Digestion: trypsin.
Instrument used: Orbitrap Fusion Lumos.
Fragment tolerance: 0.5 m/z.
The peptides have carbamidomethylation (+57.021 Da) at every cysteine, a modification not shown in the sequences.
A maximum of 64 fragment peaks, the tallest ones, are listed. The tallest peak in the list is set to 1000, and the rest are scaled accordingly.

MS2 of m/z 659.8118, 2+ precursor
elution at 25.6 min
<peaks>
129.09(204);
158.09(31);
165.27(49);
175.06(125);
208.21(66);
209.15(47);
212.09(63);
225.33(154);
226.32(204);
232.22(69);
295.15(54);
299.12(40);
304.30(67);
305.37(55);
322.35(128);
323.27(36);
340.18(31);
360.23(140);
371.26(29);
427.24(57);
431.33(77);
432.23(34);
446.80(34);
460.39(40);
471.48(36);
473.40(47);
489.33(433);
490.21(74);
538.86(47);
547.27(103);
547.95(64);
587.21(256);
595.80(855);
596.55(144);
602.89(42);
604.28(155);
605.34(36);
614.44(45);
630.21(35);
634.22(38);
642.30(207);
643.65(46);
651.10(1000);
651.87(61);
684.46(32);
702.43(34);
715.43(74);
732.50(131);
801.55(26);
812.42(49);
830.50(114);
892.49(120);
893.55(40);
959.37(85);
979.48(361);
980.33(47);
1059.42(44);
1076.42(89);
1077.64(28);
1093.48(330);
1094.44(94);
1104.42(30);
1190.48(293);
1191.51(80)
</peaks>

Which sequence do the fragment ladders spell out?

The neutral mass calculated from the precursor m/z 659.8118 and charge 2+ is 1317.609 Da.

y ladder from the C-terminus, baseline water + proton = 19.018:
y1 175.06: +156.04 = R
y2 232.22: +57.16 = G
y3 360.23: +128.01 = K/Q
y4 489.33: +129.10 = E
y5 604.28: +114.95 = D
y6 732.50: +128.22 = K/Q
y7 892.49: +159.99 = C(+57.02)
y8 979.48: +86.99 = S
y9 1093.48: +114.00 = N
y10 1190.48: +97.00 = P
Spacing between the final y ion and MH+: 128.14 = K/Q

b series, reading in from the N-terminus, initial value a proton (1.007):
b2 226.32: +225.31 = a gap (could be K/Q + P, in either order)
b3 340.18: +113.86 = N
b4 427.24: +87.06 = S
b5 587.21: +159.97 = C(+57.02)
b7 830.50: +243.29 = a gap (could be D + K/Q, or E + N, or G + W, or R + S, in either order)
b8 959.37: +128.87 = E
Spacing between the final b ion and MH+ minus water: 341.24 = residues not identified by this step

This spectrum was matched to KPNSCKDEQGR, which has a computed mass of 1317.610 Da. The ladders do not distinguish K from Q.

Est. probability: 0.99
Interpreted peaks:
mz,ion
158.09,y1-NH3
175.06,y1
208.21,b2-H2O
226.32,b2
232.22,y2
322.35,b3-H2O
340.18,b3
360.23,y3
427.24,b4
446.80,y7(2+)
489.33,y4
547.27,y9(2+)
587.21,b5
595.80,y10(2+)
604.28,y5
605.34,y5 iso1
651.10,precursor-H2O(2+)
732.50,y6
812.42,b7-H2O
830.50,b7
892.49,y7
893.55,y7 iso1
959.37,b8
979.48,y8
980.33,y8 iso1
1076.42,y9-NH3
1093.48,y9
1094.44,y9 iso1
1190.48,y10
1191.51,y10 iso1